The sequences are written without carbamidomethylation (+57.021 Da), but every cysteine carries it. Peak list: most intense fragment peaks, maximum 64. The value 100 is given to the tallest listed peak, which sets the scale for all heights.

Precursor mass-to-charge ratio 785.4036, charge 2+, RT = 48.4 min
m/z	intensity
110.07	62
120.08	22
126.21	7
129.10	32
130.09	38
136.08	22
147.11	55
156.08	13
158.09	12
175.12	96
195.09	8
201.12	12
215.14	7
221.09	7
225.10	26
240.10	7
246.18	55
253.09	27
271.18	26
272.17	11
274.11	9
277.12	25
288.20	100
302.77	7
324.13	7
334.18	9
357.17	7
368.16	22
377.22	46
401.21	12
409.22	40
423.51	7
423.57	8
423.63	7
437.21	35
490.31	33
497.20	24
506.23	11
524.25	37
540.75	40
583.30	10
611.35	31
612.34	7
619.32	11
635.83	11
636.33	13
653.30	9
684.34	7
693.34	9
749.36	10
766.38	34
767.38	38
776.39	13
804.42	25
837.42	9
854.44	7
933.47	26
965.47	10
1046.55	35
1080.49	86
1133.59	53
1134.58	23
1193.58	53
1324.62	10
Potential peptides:
* IADHSLEAQDIMVK - 99%
Mods: none | Formula: C67H112N18O23S | Error: +3.7 ppm | Matched intensity: 61% | Bond coverage: 12 of 13 | Protein match: Ryanodine receptor (RyR, Q24498) | Location: 3335-3348 | Taxon: Drosophila melanogaster | Precursor neutral mass: 1568.793 Da
Identified fragments:
110.07	62	H immonium
120.08	22	?
126.21	7	?
129.10	32	y1-H2O
130.09	38	y1-NH3
136.08	22	?
147.11	55	y1
156.08	13	?
158.09	12	?
175.12	96	?
195.09	8	?
201.12	12	int. SL
215.14	7	?
221.09	7	?
225.10	26	int. HS
240.10	7	?
246.18	55	y2
253.09	27	int. DH
271.18	26	?
272.17	11	?
274.11	9	?
277.12	25	?
288.20	100	?
302.77	7	?
324.13	7	int. ADH
334.18	9	?
357.17	7	?
368.16	22	?
377.22	46	y3
401.21	12	?
409.22	40	a4
423.51	7	?
423.57	8	?
423.63	7	?
437.21	35	b4
490.31	33	y4
497.20	24	?
506.23	11	b5-H2O
524.25	37	b5
540.75	40	b10 2+
583.30	10	?
611.35	31	?
612.34	7	?
619.32	11	b6-H2O
635.83	11	y11 2+
636.33	13	y11 2+ iso1
653.30	9	?
684.34	7	y12-H2O 2+
693.34	9	y12 2+
749.36	10	?
766.38	34	b7
767.38	38	?
776.39	13	prec-H2O 2+
804.42	25	y7
837.42	9	b8
854.44	7	?
933.47	26	y8
965.47	10	b9
1046.55	35	y9
1080.49	86	b10
1133.59	53	y10
1134.58	23	?
1193.58	53	b11
1324.62	10	b12

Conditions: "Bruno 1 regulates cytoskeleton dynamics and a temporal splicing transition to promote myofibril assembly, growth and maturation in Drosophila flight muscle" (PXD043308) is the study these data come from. In terms of species, the sample is from Drosophila melanogaster. Sample conditions: material: flight muscle. Enzymatic digestion was performed using trypsin. MS instrument: Q Exactive HF | fragmentation: HCD.